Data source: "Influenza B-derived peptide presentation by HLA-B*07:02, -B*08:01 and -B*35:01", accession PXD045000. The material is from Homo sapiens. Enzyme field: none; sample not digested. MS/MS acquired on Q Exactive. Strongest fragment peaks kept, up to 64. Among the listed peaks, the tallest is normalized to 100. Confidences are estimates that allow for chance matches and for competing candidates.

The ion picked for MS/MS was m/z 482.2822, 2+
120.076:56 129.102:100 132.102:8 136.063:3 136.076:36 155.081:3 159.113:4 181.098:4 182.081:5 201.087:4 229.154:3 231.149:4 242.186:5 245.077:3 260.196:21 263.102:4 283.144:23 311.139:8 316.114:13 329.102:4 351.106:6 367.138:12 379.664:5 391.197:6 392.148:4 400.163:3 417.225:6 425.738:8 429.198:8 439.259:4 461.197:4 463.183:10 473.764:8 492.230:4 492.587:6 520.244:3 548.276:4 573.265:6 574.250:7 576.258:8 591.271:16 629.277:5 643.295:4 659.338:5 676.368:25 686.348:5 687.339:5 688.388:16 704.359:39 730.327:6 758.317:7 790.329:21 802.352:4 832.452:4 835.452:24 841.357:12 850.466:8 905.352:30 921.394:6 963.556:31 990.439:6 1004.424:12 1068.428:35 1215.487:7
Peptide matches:
1. KFDEALKL: 99%
Mods: none | Molecular formula: C45H74N10O13 | Theoretical neutral mass: 962.5437 Da | Error: +6.4 ppm | Intensity explained: 30% | Bonds covered: 7 of 7 | Source protein: ATP-dependent 6-phosphofructokinase, muscle type (PFKM, P08237) | Observed mass: 962.550 Da | Residues the ladder does not order: none
Interpreted peaks: 132.102 -> y1; 260.196 -> y2; 688.388 -> y6; 835.452 -> y7; 391.197 -> b3; 520.244 -> b4; 591.271 -> b5; 704.359 -> b6; 832.452 -> b7; 242.186 -> y2-18; 573.265 -> b5-18; 574.250 -> b5-17; 686.348 -> b6-18; 687.339 -> b6-17; 676.368 -> a6; 473.764 -> precursor-17^2+; 316.114 -> int. DEA; 429.198 -> int. DEAL; 463.183 -> int. FDEA